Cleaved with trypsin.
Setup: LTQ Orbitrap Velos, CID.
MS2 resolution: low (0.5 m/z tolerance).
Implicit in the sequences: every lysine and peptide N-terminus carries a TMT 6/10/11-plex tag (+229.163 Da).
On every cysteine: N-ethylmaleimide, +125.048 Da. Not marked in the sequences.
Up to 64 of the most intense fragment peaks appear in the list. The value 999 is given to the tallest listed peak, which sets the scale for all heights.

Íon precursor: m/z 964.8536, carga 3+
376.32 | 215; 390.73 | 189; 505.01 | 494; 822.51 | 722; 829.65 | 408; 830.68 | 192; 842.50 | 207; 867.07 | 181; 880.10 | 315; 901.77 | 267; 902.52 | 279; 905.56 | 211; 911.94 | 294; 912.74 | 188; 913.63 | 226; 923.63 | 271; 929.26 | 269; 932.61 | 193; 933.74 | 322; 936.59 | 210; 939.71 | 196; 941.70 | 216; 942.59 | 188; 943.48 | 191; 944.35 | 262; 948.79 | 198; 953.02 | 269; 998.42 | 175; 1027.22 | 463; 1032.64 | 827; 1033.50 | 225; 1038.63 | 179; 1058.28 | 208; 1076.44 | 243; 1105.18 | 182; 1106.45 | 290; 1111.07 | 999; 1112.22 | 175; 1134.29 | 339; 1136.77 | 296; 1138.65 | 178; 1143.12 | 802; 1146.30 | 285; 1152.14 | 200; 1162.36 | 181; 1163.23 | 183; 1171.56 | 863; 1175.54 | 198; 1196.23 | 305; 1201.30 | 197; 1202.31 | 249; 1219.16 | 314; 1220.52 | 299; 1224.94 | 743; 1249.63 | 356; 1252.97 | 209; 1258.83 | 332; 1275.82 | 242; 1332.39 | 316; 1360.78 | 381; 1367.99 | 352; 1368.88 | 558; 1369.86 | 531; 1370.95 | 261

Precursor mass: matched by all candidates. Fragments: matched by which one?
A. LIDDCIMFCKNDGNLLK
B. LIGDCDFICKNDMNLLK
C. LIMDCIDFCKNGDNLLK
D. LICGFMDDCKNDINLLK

Answer: D
b and y ions matched: 8 for A, 7 for B, 6 for C and 16 for D.

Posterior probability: 99%
Peak labels: 376.32 y1, 829.65 y5, 822.51 y9++, 880.10 y10++, 1105.18 y14++, 1219.16 y15++, 1275.82 y16++, 1249.63 b8, 1032.64 b12++, 1146.30 b14++, 830.68 y5 iso1